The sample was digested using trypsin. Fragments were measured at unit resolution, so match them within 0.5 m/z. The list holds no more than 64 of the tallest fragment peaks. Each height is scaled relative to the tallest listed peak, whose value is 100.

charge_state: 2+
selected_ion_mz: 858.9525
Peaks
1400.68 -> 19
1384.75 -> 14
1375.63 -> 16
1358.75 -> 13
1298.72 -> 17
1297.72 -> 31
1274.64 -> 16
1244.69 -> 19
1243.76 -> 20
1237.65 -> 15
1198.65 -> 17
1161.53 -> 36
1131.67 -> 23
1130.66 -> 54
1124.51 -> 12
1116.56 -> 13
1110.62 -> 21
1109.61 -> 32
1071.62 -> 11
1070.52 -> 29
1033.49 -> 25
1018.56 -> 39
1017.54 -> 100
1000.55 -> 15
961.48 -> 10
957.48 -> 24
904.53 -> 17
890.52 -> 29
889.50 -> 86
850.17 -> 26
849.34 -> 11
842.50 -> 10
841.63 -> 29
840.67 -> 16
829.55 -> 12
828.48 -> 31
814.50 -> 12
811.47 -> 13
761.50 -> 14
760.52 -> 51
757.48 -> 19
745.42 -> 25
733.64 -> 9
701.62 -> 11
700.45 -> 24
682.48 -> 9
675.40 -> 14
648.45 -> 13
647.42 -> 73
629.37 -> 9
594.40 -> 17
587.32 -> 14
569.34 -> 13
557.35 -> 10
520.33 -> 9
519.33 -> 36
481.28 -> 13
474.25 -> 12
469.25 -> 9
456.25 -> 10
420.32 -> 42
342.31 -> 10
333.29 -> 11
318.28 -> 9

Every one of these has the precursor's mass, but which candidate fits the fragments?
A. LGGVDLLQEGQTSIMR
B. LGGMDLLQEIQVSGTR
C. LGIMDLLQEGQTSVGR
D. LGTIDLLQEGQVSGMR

B, i.e. LGGMDLLQEIQVSGTR. Ion matches (b and y): 3 for A, 20 for B, 7 for C and 0 for D.

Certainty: 0.99
Annotation: y3 = 333.29 | y4 = 420.32 | y5 = 519.33 | y6 = 647.42 | y7 = 760.52 | y8 = 889.50 | y9 = 1017.54 | y10 = 1130.66 | y11 = 1243.76 | y12 = 1358.75 | y13++ = 745.42 | b5 = 474.25 | b6 = 587.32 | b7 = 700.45 | b8 = 828.48 | b9 = 957.48 | b10 = 1070.52 | b11 = 1198.65 | b12 = 1297.72 | b13 = 1384.75 | y6-H2O = 629.37 | y9-NH3 = 1000.55 | b5-H2O = 456.25 | b6-H2O = 569.34 | b7-H2O = 682.48 | b8-NH3 = 811.47 | parent-H2O++ = 850.17 | y5 iso1 = 520.33 | y6 iso1 = 648.45 | b7 iso1 = 701.62 | y7 iso1 = 761.50 | b8 iso1 = 829.55 | y8 iso1 = 890.52 | y9 iso1 = 1018.56 | b10 iso1 = 1071.62 | y10 iso1 = 1131.67 | y11 iso1 = 1244.69 | b12 iso1 = 1298.72